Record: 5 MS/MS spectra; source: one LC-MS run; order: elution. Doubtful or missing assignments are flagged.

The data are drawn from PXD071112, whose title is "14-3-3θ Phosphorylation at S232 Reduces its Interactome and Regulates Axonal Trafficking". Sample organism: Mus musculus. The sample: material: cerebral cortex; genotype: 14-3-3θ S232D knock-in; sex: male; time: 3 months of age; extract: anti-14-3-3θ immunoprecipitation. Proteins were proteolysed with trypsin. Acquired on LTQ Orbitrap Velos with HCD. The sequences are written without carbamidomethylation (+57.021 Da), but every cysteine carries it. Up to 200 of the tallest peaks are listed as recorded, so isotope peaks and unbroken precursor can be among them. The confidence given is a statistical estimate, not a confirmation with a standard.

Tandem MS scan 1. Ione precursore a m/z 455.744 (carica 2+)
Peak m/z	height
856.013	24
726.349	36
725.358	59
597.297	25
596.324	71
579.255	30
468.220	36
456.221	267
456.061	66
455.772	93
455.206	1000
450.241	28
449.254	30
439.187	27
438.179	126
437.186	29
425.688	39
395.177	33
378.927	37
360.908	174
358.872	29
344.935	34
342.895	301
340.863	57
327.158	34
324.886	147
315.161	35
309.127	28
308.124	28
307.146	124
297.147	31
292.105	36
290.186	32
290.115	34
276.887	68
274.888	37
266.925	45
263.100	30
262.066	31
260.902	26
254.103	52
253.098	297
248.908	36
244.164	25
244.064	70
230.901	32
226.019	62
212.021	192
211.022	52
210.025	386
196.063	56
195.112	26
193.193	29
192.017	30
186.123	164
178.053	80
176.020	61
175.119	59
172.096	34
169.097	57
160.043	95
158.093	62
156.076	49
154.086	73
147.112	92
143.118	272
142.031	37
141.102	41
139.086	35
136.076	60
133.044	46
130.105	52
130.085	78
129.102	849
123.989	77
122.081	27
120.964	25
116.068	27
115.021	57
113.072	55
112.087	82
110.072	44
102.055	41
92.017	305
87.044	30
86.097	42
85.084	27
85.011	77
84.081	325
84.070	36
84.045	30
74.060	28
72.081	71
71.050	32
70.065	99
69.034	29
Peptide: GKEFK(me)CK (tentative, 40%); another sequence or form (tentative, 60%)
Neutral mass: 909.473 Da
Peak assignments:
- Imm-E-H2O, 84.045
- Imm-K-NH3, 84.081
- Imm-K-NH3 isotope, 85.084
- Imm-E, 102.055
- y1-H2O, 129.102
- y1-NH3, 130.085
- y1-H2O isotope, 130.105
- Imm-C(cam), 133.044
- y1, 147.112
- b2-NH3, 169.097
- b2, 186.123
- y2-NH3, 290.115
- y2, 307.146
- b3, 315.161
- y3, 449.254
- y4, 596.324
- y5, 725.358

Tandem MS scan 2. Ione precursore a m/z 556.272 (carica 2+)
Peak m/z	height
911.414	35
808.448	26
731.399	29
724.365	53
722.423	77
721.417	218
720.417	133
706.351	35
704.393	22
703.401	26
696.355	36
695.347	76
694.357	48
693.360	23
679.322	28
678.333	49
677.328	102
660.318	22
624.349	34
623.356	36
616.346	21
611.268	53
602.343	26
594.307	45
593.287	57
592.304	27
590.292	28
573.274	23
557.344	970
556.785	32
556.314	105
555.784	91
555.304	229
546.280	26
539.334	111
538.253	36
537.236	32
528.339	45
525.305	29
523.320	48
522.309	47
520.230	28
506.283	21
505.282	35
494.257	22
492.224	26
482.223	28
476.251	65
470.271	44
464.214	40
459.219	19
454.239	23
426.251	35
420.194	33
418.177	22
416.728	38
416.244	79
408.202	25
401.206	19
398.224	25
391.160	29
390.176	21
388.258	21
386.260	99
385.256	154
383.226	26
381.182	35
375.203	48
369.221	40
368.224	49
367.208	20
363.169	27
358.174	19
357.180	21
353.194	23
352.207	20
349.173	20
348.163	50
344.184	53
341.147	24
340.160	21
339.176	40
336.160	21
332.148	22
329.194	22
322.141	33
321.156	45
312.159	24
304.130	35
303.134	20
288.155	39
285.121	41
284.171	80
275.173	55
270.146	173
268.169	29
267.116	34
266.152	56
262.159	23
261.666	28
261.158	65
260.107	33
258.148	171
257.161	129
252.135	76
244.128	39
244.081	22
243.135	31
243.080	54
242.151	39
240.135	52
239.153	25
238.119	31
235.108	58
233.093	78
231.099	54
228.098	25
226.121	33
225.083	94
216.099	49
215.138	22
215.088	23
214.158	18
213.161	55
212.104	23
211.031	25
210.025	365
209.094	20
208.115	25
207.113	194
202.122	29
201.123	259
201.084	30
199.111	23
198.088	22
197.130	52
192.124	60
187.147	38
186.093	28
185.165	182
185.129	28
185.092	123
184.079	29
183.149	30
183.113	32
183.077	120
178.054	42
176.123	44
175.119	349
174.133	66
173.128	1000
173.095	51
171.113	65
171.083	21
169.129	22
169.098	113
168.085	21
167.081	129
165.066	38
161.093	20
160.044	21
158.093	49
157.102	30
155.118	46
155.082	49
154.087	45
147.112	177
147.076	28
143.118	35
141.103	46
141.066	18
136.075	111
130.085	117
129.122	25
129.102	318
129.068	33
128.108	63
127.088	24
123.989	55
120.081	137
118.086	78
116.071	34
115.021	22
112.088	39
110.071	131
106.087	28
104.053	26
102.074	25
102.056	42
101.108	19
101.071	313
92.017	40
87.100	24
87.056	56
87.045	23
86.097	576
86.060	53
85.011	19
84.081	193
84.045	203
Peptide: SLSFSNTNNK (fairly confident, 90%)
Theoretical neutral mass: 1110.5306 Da
Protein's organism: Mus musculus
Neutral mass: 1110.529 Da
Order not shown by the fragments: S1-L2
Peak assignments:
- Imm-K-NH3, 84.081
- Imm-L/I, 86.097
- Imm-N, 87.056
- Imm-L/I isotope, 87.100
- Imm-K, 101.108
- Imm-F, 120.081
- y1-H2O, 129.102
- y1-NH3, 130.085
- y1, 147.112
- a2, 173.128
- a2 isotope, 174.133
- b2-H2O, 183.113
- b2, 201.123
- y2-NH3, 244.128
- y2, 261.158
- y2 isotope, 262.159
- b3-H2O, 270.146
- b3, 288.155
- SFS-H2O internal, 304.130
- SFS internal, 322.141
- y3-NH3, 358.174
- y3, 375.203
- y4-NH3, 459.219
- y4, 476.251
- y5-NH3, 573.274
- y5, 590.292
- y6, 677.328
- y6 isotope, 678.333
- y8, 911.414

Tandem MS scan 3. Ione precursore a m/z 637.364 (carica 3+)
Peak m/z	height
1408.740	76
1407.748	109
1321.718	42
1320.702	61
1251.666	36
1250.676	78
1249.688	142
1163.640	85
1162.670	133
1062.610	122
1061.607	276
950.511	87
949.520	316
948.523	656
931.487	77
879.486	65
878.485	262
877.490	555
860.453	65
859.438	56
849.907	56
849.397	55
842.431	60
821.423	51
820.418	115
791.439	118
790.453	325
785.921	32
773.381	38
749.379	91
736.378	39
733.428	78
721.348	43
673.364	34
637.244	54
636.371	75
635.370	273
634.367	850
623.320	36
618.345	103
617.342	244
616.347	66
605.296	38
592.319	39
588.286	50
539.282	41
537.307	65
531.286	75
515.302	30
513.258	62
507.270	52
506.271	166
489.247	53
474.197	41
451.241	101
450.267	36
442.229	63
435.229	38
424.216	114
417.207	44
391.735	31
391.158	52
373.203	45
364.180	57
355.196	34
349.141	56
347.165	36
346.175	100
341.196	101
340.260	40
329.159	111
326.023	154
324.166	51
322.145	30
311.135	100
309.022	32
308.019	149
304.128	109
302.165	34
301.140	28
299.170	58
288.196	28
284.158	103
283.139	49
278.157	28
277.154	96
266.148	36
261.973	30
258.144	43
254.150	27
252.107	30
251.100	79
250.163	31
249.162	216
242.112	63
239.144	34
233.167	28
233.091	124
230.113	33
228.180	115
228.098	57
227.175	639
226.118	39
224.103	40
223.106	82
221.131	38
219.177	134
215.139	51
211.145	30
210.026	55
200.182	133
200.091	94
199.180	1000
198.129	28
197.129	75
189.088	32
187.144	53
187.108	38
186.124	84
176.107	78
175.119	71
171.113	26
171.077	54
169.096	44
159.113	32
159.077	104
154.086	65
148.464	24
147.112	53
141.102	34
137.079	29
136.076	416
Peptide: LLIYAASDLASGVPSRFK with an M+2 precursor (confident, 99%)
Theoretical neutral mass: 1907.0516 Da
Neutral mass: 1909.070 Da (M+2 peak)
Order not shown by the fragments: Y4-D8, S15-F17
Peak assignments:
- Imm-Y, 136.076
- Imm-Y isotope, 137.079
- y1, 147.112
- AS internal, 159.077
- VP internal, 197.129
- a2, 199.180
- a2 isotope, 200.182
- b2, 227.175
- b2 isotope, 228.180
- AAS internal, 230.113
- GVP internal, 254.150
- VPS-H2O internal, 266.148
- y2-NH3, 277.154
- y2-NH3 isotope, 278.157
- VPS internal, 284.158
- b3, 340.260
- y4, 537.307
- y5-H2O, 616.347
- y5-NH3, 617.342
- y5-NH3 isotope, 618.345
- y5, 634.367
- y5 isotope, 635.370
- y5 2nd isotope, 636.371
- y6, 733.428
- y7, 790.453
- y8-NH3, 860.453
- y8, 877.490
- y9-NH3, 931.487
- y9, 948.523
- y9 isotope, 949.520
- y10, 1061.607
- y10 isotope, 1062.610

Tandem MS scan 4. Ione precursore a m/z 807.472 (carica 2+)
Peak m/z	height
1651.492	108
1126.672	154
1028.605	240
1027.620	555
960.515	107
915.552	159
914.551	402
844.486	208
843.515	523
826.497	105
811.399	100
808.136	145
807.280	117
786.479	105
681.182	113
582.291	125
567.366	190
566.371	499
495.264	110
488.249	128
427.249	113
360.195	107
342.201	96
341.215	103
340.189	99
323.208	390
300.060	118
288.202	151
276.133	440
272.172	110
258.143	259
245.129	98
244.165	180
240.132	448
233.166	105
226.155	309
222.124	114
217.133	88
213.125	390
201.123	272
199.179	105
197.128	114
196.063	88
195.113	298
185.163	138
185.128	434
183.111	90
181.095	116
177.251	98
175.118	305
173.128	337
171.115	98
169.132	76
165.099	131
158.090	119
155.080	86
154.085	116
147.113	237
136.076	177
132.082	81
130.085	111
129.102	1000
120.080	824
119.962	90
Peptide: (ac)-GLFQVLAGGTVLQLR (leaning, 80%); another sequence or form (doubtful, 20%)
Neutral mass: 1612.929 Da
Peak assignments:
- Imm-F, 120.080
- y1-NH3, 158.090
- y1, 175.118
- a2, 185.128
- b2-H2O, 195.113
- b2, 213.125
- GTV-H2O internal, 240.132
- GTV internal, 258.143
- y2, 288.202
- QVL internal, 341.215
- b3, 360.195
- b4, 488.249
- y7, 786.479
- y8, 843.515
- y9, 914.551
- y9 isotope, 915.552
- y10, 1027.620
- y11, 1126.672

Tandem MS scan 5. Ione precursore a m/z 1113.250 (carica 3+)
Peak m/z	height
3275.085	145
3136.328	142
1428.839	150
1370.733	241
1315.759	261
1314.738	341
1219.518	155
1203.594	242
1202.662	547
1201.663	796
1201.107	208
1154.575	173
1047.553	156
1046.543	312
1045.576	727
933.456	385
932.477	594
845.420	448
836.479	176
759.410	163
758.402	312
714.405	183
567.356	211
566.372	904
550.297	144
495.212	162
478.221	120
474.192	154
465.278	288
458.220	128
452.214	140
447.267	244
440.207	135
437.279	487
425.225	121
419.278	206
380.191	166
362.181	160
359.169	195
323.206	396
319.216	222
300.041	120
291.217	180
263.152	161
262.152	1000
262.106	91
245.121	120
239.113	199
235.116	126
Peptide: IITHPNFNGNTLDNDIMLIK(fo)LSSPATLNSR (doubtful, 35%); another sequence or form (leaning, 65%)
Neutral mass: 3336.728 Da
Peak assignments:
- TH internal, 239.113
- y2-NH3, 245.121
- y2, 262.152
- y3-NH3, 359.169
- b4-H2O, 447.267
- b4, 465.278
- y13++, 714.405
- y7, 758.402
- y7 isotope, 759.410
- y15++, 836.479
- y9, 932.477
- y10, 1045.576
- y22++, 1201.107
- y11, 1201.663
- y11 isotope, 1202.662
- y12, 1314.738